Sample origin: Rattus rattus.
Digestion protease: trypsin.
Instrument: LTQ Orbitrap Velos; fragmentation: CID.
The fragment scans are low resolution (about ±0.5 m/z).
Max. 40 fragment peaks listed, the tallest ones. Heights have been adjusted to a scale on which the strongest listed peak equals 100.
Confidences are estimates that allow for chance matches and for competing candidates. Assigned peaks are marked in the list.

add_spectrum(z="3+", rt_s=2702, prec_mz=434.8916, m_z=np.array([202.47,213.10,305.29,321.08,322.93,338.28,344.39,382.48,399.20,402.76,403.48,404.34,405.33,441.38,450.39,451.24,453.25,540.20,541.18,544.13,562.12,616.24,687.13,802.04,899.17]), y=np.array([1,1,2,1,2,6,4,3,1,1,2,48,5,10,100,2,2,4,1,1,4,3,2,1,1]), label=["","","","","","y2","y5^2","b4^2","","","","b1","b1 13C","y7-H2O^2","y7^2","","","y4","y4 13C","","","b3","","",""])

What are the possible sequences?
(+304.21)-VPDFSDYR
Probability: 0.99

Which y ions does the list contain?
y2, y4, y5 and y7.